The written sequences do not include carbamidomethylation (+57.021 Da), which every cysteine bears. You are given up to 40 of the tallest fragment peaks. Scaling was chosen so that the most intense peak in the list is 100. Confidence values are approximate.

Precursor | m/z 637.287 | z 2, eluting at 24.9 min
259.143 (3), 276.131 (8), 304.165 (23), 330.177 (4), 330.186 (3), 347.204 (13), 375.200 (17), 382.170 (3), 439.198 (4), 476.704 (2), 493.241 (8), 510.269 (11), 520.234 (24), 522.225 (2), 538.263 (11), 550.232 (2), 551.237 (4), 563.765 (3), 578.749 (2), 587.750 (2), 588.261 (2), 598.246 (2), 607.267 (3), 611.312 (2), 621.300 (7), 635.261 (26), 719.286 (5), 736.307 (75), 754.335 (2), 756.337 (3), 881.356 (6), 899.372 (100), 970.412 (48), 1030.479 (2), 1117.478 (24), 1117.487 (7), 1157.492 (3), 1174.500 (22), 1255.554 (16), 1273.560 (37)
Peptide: VGFAYTDTDRE
ID confidence: almost certain
Chemical formula: C55H80N14O21; Matched intensity: 88%; Cleavages seen: 9 of 10; Specificity: one end was not made by the enzyme; Residues the ladder does not order: T8-D9
Interpreted peaks:
y4+ 520.23
y5+ 635.26
y6+ 736.31
y7+ 899.37
y9+ 1117.48
y10+ 1174.50
y10++ 587.75
b3+ 304.17
b4+ 375.20
b5+ 538.26
b7+ 754.34
b9+ 970.41
b10++ 563.77
y6-NH3+ 719.29
y7-H2O+ 881.36
y8-H2O++ 476.70
y9-H2O++ 550.23
y10-H2O++ 578.75
b6-H2O+ 621.30
a4+ 347.20
a5+ 510.27
parent+ 1273.56
GFA internal 276.13
GFAY internal 439.20

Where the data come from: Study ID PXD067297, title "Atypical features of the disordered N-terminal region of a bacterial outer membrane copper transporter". This sample is of Caulobacter vibrioides NA1000 origin. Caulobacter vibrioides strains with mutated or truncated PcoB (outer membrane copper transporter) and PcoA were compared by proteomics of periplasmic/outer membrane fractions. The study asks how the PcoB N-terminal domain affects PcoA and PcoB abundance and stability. Protease: trypsin. The mass spectrometer used for acquisition was timsTOF Pro.